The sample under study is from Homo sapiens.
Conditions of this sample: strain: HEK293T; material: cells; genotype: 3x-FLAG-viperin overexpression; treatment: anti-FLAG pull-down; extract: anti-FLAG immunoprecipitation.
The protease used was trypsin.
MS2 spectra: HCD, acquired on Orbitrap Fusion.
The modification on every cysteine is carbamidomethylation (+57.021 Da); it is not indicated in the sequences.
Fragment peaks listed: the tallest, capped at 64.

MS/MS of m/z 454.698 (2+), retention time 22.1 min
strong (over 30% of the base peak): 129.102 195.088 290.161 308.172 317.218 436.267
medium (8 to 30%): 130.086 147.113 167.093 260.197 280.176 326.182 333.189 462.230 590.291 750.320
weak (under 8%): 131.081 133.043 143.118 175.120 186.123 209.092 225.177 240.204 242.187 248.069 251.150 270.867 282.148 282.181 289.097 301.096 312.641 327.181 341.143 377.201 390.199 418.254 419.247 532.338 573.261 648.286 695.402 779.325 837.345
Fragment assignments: 175.120 y1, 333.189 y3, 462.230 y4, 590.291 y5, 750.320 y6, 837.345 y7, 573.261 y5-NH3, 301.096 b3-H2O, 131.081 a2, 133.043 immonium C(cam)
Interpretation: ASCQESAR
Confidence: good
Backbone bonds with an ion: 6 of 7 | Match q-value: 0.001 | Precursor neutral mass: 907.381 Da | Residues whose order the peaks leave open: S6-A7